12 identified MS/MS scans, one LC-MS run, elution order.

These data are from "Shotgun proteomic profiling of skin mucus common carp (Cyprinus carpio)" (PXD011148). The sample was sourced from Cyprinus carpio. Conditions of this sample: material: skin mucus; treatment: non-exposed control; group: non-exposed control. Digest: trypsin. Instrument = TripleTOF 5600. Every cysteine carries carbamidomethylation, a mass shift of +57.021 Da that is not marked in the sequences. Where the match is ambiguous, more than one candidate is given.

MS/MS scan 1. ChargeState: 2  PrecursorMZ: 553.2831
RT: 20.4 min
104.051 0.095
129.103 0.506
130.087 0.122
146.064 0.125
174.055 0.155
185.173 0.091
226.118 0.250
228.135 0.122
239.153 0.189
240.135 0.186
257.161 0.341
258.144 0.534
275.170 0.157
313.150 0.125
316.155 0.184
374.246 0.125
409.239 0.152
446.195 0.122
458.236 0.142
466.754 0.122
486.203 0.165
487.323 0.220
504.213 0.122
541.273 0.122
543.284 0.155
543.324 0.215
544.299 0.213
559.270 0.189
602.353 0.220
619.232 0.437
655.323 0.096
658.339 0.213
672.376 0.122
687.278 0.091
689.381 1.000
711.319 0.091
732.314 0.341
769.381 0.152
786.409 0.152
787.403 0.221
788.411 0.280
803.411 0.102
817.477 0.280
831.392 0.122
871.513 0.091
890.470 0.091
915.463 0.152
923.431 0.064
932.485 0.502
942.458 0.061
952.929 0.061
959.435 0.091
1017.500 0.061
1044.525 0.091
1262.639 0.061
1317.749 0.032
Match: (ac)-MDKSDLVQK
Estimated probability: 99%
Calculated mass: 1104.5485 Da; Order not fixed by the main ion series: none
Annotated peaks:
* 275.170 = y2
* 374.246 = y3
* 487.323 = y4
* 602.353 = y5
* 689.381 = y6
* 817.477 = y7
* 409.239 = y7++
* 466.754 = y8++
* 174.055 = b1
* 504.213 = b4
* 619.232 = b5
* 732.314 = b6
* 831.392 = b7
* 959.435 = b8
* 129.103 = y1-H2O
* 130.087 = y1-NH3
* 257.161 = y2-H2O
* 258.144 = y2-NH3
* 915.463 = y8-NH3
* 458.236 = y8-NH3++
* 486.203 = b4-H2O
* 146.064 = a1
* 228.135 = VQ internal
* 104.051 = Imm-M

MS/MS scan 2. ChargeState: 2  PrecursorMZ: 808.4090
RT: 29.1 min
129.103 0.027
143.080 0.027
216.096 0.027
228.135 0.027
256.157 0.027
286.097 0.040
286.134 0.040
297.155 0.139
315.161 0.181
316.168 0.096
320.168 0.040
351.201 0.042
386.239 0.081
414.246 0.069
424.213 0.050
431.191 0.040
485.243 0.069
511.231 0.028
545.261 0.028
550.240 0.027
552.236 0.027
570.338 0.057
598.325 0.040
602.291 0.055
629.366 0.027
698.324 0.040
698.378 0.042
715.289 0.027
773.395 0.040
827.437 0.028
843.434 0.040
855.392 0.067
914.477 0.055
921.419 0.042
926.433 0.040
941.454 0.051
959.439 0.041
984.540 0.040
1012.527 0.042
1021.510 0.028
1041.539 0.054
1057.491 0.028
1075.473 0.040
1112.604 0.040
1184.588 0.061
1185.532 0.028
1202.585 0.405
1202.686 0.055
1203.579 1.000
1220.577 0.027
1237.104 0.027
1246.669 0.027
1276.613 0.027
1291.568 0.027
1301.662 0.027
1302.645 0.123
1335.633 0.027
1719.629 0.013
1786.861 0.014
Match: VSQVPFDASSLHSNK
Estimated probability: 90%
Calculated mass: 1614.8002 Da; Order not fixed by the main ion series: V1-Q3, P5-D7, A8-S10, H12-K15
Annotated peaks:
* 485.243 = y4
* 598.325 = y5
* 843.434 = y8
* 1202.585 = y11
* 1301.662 = y12
* 315.161 = b3
* 773.395 = b7
* 129.103 = y1-H2O
* 1184.588 = y11-H2O
* 1185.532 = y11-NH3
* 297.155 = b3-H2O
* 431.191 = PFDA internal

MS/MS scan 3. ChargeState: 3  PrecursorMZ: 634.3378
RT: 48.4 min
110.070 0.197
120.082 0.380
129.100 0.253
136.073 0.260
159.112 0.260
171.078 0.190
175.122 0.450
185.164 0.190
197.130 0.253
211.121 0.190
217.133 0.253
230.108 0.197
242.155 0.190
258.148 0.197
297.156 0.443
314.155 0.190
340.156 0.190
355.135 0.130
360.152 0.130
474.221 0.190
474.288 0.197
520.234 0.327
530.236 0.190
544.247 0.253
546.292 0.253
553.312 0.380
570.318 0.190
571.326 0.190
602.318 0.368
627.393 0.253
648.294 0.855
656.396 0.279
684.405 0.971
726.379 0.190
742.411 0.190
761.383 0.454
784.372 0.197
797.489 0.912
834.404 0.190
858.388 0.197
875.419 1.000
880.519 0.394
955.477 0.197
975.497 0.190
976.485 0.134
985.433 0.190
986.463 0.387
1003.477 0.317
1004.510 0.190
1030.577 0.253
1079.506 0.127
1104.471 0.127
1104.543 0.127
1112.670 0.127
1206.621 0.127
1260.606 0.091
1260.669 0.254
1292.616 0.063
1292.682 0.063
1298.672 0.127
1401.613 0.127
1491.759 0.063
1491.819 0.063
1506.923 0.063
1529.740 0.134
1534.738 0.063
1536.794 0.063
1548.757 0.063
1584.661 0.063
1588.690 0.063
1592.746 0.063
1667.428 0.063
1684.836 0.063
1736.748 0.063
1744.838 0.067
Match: AREITLLTQNLQDETR
Estimated probability: 99%
Calculated mass: 1900.0014 Da; Order not fixed by the main ion series: A1-T5, D13-T15
Annotated peaks:
* 175.122 = y1
* 520.234 = y4
* 648.294 = y5
* 761.383 = y6
* 875.419 = y7
* 1003.477 = y8
* 1104.543 = y9
* 571.326 = b5
* 684.405 = b6
* 797.489 = b7
* 858.388 = y7-NH3
* 986.463 = y8-NH3
* 544.247 = y9-NH3++
* 211.121 = b2-NH3
* 340.156 = b3-NH3
* 553.312 = b5-H2O
* 880.519 = b8-H2O

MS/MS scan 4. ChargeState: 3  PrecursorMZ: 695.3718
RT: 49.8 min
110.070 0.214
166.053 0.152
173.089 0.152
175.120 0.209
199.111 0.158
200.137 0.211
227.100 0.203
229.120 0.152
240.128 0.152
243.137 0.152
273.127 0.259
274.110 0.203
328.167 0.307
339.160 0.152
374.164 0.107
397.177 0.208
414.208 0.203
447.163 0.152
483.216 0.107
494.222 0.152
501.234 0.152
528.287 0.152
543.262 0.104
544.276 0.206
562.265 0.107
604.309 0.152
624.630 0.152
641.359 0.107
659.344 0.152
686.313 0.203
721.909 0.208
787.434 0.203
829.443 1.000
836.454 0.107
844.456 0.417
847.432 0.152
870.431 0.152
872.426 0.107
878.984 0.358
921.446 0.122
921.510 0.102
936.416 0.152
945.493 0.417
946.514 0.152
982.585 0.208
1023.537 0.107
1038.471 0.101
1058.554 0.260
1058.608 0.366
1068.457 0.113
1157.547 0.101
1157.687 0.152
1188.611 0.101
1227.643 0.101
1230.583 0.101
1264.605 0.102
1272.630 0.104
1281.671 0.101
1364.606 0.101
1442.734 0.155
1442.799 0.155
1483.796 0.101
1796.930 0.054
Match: AQQVSQGLDVLTGKVENAAR
Estimated probability: 90%
Calculated mass: 2083.1022 Da; Order not fixed by the main ion series: A1-Q3, S5-Q6, G7-V10, V15-A19
Annotated peaks:
* 175.120 = y1
* 659.344 = y6
* 787.434 = y7
* 844.456 = y8
* 945.493 = y9
* 1058.608 = y10
* 1442.799 = y14
* 721.909 = y14++
* 829.443 = y16++
* 878.984 = y17++
* 328.167 = b3
* 414.208 = y4-NH3
* 543.262 = y5-NH3
* 946.514 = b19-H2O++

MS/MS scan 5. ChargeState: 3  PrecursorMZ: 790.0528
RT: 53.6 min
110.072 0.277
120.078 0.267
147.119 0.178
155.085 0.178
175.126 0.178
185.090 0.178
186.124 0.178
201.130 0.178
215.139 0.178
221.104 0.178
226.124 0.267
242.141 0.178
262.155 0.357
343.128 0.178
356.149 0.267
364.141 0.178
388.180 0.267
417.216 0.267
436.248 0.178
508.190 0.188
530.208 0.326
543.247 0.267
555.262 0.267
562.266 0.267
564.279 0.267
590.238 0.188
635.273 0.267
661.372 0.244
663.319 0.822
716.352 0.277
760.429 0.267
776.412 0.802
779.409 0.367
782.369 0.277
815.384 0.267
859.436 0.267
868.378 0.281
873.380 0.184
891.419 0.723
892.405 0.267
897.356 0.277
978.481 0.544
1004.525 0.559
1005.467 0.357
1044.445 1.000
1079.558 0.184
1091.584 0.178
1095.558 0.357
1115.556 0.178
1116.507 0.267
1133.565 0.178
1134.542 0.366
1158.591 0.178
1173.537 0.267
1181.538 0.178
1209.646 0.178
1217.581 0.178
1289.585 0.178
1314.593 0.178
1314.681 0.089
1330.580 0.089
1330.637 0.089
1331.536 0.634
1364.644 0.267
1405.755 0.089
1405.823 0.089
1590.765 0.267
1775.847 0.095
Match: KPGVYFSPEETELDLTYHSR
Estimated probability: 90%
Calculated mass: 2367.1383 Da; Order not fixed by the main ion series: K1-S7, P8-E10, Y17-H18, S19-R20
Annotated peaks:
* 262.155 = y2
* 562.266 = y4
* 663.319 = y5
* 776.412 = y6
* 891.419 = y7
* 1004.525 = y8
* 1133.565 = y9
* 779.409 = b7
* 1134.542 = b10
* 1364.644 = b12
* 1115.556 = y9-H2O
* 859.436 = b8-NH3
* 1217.581 = b11-H2O
* 417.216 = PGVY internal
* 110.072 = Imm-H
* 120.078 = Imm-F

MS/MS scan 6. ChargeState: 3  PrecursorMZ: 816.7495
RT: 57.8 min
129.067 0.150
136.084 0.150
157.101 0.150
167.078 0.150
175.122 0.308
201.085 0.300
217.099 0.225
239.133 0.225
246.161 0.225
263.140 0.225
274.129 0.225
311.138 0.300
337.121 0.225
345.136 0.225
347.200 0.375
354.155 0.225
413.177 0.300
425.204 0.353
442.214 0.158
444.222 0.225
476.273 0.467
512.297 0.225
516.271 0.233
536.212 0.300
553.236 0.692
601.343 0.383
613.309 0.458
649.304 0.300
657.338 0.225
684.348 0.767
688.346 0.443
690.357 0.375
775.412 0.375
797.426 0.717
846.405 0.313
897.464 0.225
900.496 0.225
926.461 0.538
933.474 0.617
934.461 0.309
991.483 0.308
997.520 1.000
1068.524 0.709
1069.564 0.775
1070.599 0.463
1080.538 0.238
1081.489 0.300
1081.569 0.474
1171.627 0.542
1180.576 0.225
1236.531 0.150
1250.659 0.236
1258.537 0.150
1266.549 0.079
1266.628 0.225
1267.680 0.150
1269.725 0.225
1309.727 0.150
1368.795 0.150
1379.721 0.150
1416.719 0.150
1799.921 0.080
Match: (pyro)-QAQDQLKSQEQLAAELAEHTAR
Estimated probability: 90%
Calculated mass: 2447.2041 Da; Order not fixed by the main ion series: Q1-Q3, D4-L12, E18-H19
Annotated peaks:
* 175.122 = y1
* 246.161 = y2
* 347.200 = y3
* 613.309 = y5
* 684.348 = y6
* 797.426 = y7
* 926.461 = y8
* 997.520 = y9
* 1068.524 = y10
* 1069.564 = y19++
* 311.138 = b3
* 536.212 = b5-H2O
* 649.304 = b6-H2O

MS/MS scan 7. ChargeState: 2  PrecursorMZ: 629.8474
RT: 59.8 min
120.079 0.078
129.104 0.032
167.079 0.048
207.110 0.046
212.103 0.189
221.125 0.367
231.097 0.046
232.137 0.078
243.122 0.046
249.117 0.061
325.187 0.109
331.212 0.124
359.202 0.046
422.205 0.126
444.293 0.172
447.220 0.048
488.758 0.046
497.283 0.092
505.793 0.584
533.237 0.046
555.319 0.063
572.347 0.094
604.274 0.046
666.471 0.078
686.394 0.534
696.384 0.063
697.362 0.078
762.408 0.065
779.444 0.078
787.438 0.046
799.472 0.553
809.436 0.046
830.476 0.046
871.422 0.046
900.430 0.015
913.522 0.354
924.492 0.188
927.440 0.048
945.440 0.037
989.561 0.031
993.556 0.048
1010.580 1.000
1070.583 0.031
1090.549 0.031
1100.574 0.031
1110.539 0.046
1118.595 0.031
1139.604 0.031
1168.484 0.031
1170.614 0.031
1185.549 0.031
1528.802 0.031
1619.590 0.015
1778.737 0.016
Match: TFPNINQLVGR
Estimated probability: 99%
Calculated mass: 1257.6830 Da; Order not fixed by the main ion series: T1-F2, G10-R11
Annotated peaks:
* 232.137 = y2
* 331.212 = y3
* 444.293 = y4
* 572.347 = y5
* 686.394 = y6
* 799.472 = y7
* 913.522 = y8
* 1010.580 = y9
* 505.793 = y9++
* 555.319 = y5-NH3
* 993.556 = y9-NH3
* 497.283 = y9-NH3++
* 221.125 = a2
* 212.103 = PN internal
* 325.187 = PNI internal
* 120.079 = Imm-F

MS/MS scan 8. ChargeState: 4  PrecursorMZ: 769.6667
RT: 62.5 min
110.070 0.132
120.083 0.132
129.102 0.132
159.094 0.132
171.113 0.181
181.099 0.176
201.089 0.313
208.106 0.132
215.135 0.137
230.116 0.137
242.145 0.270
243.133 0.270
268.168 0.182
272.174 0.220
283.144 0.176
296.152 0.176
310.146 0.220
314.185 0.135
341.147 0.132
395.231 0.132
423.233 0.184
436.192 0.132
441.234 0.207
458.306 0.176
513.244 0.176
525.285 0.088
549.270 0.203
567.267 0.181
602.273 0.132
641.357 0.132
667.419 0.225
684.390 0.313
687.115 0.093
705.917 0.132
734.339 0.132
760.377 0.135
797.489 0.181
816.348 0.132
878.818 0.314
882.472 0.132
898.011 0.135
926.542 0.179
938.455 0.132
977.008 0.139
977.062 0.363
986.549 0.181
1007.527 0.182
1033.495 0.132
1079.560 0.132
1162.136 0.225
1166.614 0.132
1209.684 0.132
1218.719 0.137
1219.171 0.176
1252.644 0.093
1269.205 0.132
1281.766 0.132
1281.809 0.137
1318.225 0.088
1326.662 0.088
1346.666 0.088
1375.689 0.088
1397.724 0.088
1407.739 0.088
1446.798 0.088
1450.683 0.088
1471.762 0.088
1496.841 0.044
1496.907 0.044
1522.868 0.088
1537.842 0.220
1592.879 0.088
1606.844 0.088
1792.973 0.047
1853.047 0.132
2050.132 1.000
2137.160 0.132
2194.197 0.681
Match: EAIQPTLEGSPTGGQAKEILEELQKRPR
Estimated probability: 90%
Calculated mass: 3074.6360 Da; Protein's organism: Cyprinus carpio; Order not fixed by the main ion series: E1-A2, I3-Q4, T6-L7, T12-G13, G14-K17, I19-E21, E22-R26, P27-R28
Annotated peaks:
* 272.174 = y2
* 926.542 = y7
* 1281.766 = y10
* 705.917 = y11++
* 898.011 = y15++
* 977.062 = y17++
* 2050.132 = y18
* 2137.160 = y19
* 2194.197 = y20
* 1162.136 = y21++
* 1269.205 = y23++
* 878.818 = y24+++
* 201.089 = b2
* 882.472 = b8
* 1209.684 = y22-H2O++

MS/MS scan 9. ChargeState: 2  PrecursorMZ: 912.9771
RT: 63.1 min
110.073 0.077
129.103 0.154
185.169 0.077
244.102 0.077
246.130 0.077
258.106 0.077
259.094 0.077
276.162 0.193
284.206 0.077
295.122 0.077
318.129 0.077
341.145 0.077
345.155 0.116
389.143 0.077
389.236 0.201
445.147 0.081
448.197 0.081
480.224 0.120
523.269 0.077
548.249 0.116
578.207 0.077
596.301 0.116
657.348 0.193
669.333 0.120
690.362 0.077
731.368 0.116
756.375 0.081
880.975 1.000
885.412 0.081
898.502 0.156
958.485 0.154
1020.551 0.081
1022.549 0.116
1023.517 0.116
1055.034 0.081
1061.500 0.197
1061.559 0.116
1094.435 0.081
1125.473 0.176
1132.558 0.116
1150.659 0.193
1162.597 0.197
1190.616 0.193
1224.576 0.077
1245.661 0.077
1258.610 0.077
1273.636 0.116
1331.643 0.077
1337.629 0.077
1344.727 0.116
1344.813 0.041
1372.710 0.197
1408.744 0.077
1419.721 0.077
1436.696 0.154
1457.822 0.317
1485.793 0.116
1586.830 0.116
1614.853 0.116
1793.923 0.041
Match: VLAEIRSEYEM(ox)VIEK
Estimated probability: 90%
Calculated mass: 1823.9339 Da; Order not fixed by the main ion series: V1-E8, I13-K15
Annotated peaks:
* 389.236 = y3
* 898.502 = b8
* 1061.559 = b9
* 1190.616 = b10
* 1337.629 = b11
* 669.333 = b11++
* 1436.696 = b12
* 129.103 = y1-H2O
* 1273.636 = b11-CH4SO
* 1372.710 = b12-CH4SO
* 1485.793 = b13-CH4SO
* 880.975 = parent-CH4SO++

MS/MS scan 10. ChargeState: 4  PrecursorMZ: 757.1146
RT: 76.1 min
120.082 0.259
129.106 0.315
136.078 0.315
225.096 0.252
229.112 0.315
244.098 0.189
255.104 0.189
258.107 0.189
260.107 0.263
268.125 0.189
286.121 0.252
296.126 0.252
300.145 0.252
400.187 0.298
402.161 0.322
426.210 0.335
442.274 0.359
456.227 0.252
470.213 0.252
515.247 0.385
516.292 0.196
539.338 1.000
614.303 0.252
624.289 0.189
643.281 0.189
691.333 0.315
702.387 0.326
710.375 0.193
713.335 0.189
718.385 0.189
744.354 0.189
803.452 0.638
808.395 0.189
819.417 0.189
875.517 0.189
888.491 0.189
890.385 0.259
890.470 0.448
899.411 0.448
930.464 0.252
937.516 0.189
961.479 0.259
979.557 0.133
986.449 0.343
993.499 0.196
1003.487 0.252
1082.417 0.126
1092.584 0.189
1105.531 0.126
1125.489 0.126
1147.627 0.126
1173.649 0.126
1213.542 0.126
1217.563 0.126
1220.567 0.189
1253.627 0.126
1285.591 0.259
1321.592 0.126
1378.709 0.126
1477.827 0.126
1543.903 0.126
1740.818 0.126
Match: SGDAAIVEM(ox)IPGKPMCVESFSTYPPLGR
Estimated probability: 85%
Calculated mass: 3024.4395 Da; Order not fixed by the main ion series: S1-A5, E8-M9, P11-K13, P14-V17, E18-F20, P25-R28
Annotated peaks:
* 442.274 = y4
* 539.338 = y5
* 702.387 = y6
* 803.452 = y7
* 890.470 = y8
* 1253.627 = y11
* 1740.818 = y15
* 402.161 = b5
* 515.247 = b6
* 614.303 = b7
* 890.385 = b9
* 1003.487 = b10
* 986.449 = b19-NH3++
* 258.107 = DAA internal
* 120.082 = Imm-F
* 136.078 = Imm-Y

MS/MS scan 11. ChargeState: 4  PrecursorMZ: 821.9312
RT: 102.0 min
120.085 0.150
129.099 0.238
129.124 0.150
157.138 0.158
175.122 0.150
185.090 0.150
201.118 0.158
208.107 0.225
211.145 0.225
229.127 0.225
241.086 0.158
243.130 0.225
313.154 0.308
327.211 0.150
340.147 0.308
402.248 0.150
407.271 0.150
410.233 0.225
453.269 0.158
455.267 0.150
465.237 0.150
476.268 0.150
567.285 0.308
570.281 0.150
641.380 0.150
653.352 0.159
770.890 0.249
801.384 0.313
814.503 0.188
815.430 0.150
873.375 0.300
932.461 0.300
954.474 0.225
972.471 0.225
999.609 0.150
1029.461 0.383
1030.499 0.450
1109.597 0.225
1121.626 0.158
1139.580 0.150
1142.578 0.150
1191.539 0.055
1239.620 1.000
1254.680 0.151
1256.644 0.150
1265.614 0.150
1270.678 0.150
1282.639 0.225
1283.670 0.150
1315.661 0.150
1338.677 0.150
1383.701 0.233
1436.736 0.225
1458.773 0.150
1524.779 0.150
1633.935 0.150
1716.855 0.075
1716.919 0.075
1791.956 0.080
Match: KYTHEVDVGQIGVNVPIPVPLPMFSFTGSR
Estimated probability: 90%
Calculated mass: 3283.7064 Da; Order not fixed by the main ion series: K1-V8, G9-N14, V15-P18, L21-M23, F24-S25, F26-S29
Annotated peaks:
* 175.122 = y1
* 567.285 = y5
* 801.384 = y7
* 1142.578 = y10
* 1239.620 = y11
* 1338.677 = y12
* 972.471 = b8
* 770.890 = b14++
* 954.474 = b8-H2O
* 570.281 = b10-H2O++

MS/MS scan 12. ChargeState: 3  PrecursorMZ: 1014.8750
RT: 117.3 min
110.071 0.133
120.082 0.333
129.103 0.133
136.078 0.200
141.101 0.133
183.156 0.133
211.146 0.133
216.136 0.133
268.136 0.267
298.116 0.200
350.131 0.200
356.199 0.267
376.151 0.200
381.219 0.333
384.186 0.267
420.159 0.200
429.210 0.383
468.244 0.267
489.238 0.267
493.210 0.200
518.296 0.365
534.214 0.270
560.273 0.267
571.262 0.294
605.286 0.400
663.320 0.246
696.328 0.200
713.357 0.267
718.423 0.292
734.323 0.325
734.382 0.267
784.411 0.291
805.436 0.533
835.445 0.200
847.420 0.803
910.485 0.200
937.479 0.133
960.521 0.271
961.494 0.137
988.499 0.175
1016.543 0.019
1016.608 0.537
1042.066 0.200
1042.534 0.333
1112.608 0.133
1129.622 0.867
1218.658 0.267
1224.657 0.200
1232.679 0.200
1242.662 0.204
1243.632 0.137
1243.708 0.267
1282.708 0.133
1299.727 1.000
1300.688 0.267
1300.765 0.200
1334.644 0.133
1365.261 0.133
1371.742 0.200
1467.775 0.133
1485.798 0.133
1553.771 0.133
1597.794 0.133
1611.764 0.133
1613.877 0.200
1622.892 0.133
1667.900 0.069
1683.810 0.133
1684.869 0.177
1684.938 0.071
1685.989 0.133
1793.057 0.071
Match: AYADALEIIPSTLAENAGLNPISTVTELR
Estimated probability: 90%
Calculated mass: 3041.5921 Da; Order not fixed by the main ion series: A1-L6, P10-L13, E15-A17, G18-L19, N20-I22, T24-V25, T26-R29
Annotated peaks:
* 518.296 = y4
* 718.423 = y6
* 805.436 = y7
* 1129.622 = y10
* 1299.727 = y12
* 1613.877 = y15
* 1684.869 = y16
* 1042.066 = y20++
* 605.286 = b6
* 734.323 = b7
* 847.420 = b8
* 960.521 = b9
* 1112.608 = y10-NH3
* 1282.708 = y12-NH3
* 1467.775 = y14-NH3
* 734.382 = y14-NH3++
* 136.078 = Imm-Y